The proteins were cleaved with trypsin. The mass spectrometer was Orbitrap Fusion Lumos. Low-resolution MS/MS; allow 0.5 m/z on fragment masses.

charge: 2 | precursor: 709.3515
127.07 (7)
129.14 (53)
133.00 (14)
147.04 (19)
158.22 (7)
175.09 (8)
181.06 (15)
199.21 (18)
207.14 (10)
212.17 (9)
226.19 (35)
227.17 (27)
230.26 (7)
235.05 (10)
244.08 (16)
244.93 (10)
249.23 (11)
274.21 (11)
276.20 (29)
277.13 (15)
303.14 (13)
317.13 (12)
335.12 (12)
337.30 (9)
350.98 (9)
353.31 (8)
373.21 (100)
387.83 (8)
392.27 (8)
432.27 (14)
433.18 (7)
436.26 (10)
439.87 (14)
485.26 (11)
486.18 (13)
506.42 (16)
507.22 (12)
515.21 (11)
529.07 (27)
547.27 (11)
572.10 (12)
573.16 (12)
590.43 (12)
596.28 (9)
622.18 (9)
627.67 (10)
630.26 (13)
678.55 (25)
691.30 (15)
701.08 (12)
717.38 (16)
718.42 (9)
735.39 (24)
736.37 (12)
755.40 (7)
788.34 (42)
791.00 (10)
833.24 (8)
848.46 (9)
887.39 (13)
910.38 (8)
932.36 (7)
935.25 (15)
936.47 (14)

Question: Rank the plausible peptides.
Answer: KC(cam)NQVAAC(cam)LPEK - 99%

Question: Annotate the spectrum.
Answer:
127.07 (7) none
129.14 (53) y1-18
133.00 (14) none
147.04 (19) y1
158.22 (7) none
175.09 (8) none
181.06 (15) none
199.21 (18) none
207.14 (10) none
212.17 (9) none
226.19 (35) none
227.17 (27) none
230.26 (7) none
235.05 (10) none
244.08 (16) none
244.93 (10) none
249.23 (11) none
274.21 (11) none
276.20 (29) y2
277.13 (15) none
303.14 (13) none
317.13 (12) none
335.12 (12) none
337.30 (9) none
350.98 (9) none
353.31 (8) none
373.21 (100) y3
387.83 (8) none
392.27 (8) none
432.27 (14) none
433.18 (7) none
436.26 (10) none
439.87 (14) none
485.26 (11) none
486.18 (13) y4
506.42 (16) none
507.22 (12) none
515.21 (11) none
529.07 (27) none
547.27 (11) none
572.10 (12) none
573.16 (12) none
590.43 (12) none
596.28 (9) none
622.18 (9) none
627.67 (10) none
630.26 (13) b5
678.55 (25) none
691.30 (15) none
701.08 (12) none
717.38 (16) y6
718.42 (9) y6 M+1
735.39 (24) none
736.37 (12) none
755.40 (7) b7-17
788.34 (42) y7
791.00 (10) none
833.24 (8) none
848.46 (9) none
887.39 (13) y8
910.38 (8) none
932.36 (7) b8
935.25 (15) none
936.47 (14) none

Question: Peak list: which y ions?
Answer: y1, y2, y3, y4, y6, y7 and y8.